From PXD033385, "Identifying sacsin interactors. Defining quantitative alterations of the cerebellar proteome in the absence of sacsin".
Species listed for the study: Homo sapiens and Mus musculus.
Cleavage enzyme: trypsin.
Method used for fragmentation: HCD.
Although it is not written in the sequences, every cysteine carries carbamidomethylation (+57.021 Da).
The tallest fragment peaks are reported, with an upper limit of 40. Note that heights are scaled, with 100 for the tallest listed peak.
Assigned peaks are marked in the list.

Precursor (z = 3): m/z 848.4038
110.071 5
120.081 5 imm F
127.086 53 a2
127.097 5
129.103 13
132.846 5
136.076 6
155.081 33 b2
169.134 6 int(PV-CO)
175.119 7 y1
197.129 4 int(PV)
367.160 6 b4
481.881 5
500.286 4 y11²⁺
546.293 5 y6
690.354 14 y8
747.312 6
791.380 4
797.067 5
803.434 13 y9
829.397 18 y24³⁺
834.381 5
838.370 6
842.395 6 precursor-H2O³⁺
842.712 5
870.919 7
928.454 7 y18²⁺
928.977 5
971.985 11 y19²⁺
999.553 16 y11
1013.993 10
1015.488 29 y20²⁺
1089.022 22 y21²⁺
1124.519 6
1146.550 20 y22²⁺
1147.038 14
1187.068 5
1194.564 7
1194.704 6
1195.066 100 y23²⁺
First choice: GPPDFSSDEEREPTPVLGSGASVGR
Probability: 90%
PTMs: none; Formula: C107H167N31O41; Error: -1.6 ppm; Bond coverage: 12 of 24; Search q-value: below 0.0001; From protein: Lamina-associated polypeptide 2, isoforms alpha/zeta (Tmpo, Q61033); Position in protein: 61-85; Measured neutral mass: 2542.190 Da; Order not fixed by the main ion series: D8-T14, P15-V16, G18-S19, G20-G24